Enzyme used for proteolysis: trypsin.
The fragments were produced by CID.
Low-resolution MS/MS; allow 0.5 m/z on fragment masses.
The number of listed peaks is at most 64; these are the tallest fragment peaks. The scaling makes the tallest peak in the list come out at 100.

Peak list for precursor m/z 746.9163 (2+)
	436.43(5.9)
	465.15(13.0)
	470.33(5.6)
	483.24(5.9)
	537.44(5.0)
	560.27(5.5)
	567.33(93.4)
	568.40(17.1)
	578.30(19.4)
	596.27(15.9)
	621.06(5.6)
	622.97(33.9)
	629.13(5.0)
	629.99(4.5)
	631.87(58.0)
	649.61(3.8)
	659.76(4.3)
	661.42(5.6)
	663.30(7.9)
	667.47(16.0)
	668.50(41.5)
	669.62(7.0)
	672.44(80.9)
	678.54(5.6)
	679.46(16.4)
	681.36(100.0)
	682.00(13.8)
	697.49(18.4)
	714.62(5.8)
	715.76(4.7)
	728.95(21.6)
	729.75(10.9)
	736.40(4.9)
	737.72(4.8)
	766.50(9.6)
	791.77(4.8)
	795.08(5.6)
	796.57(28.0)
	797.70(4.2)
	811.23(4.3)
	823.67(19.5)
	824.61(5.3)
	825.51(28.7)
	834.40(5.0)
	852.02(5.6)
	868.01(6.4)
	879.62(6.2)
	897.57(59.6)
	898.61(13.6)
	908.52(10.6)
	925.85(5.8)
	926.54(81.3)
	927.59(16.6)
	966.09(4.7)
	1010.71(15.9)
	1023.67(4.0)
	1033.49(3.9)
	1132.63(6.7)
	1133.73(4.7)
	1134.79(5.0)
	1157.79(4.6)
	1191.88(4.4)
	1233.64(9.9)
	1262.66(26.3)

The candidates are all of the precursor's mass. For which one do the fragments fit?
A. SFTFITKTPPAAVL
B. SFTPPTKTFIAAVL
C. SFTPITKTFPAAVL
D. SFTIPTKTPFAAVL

A fits best. b and y ions that find a matching peak: 18 for A, 7 for B, 9 for C and 7 for D.

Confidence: 99%
Annotated peaks:
ion	m/z
b13++	681.36
y6	567.33
b8	926.54
y9	897.57
b12++	631.87
y7	668.50
b7	825.51
y8	796.57
b12	1262.66
b5-H2O	578.30
b6	697.49
b8 isotope	927.59
b6-H2O	679.46
b5	596.27
y10	1010.71
y9 isotope	898.61
b4-H2O	465.15
b8-H2O	908.52
y7 isotope	669.62
y9-H2O	879.62
b4	483.24
y5	470.33
y11	1157.79
y8 isotope	797.70
b9	1023.67